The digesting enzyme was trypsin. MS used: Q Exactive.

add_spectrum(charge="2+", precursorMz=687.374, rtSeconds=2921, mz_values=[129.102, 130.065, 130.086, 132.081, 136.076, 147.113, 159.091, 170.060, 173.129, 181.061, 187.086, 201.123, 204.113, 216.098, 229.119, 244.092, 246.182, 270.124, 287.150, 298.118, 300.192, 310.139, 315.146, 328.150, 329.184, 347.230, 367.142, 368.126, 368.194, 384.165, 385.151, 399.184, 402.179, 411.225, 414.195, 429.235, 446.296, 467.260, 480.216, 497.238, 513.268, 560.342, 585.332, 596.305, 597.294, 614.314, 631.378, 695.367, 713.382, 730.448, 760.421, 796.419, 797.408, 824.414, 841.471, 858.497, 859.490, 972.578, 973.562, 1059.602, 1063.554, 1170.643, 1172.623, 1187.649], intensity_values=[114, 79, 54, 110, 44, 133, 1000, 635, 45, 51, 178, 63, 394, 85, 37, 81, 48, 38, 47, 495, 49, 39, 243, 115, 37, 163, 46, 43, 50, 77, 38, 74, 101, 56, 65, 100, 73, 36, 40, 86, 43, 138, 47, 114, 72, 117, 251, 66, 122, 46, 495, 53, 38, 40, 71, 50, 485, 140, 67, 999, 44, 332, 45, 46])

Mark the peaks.
147.113 is y1, 246.182 is y2, 347.230 is y3, 446.296 is y4, 560.342 is y5, 631.378 is y6, 760.421 is y7, 859.490 is y8, 972.578 is y9, 1059.602 is y10, 315.146 is b2, 402.179 is b3, 129.102 is y1-18, 130.086 is y1-17, 841.471 is y8-18, 1170.643 is y11-17, 585.332 is y11-18^2, 298.118 is b2-17, 384.165 is b3-18, 385.151 is b3-17, 287.150 is a2, 173.129 is int. SL-28, 201.123 is int. SL, 216.098 is int. QS, 229.119 is int. VE, 300.192 is int. SLV, 329.184 is int. QSL, 429.235 is int. SLVE, 159.091 is W immonium

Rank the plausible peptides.
WQSLVEANVTVK - 99%

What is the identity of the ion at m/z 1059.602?
m/z 1059.602: y10, the last 10 residues (SLVEANVTVK), charge 1+.

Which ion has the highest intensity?
It is W immonium at m/z 159.091: the immonium ion of tryptophan.

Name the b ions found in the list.
b2 and b3.

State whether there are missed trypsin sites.
No missed sites.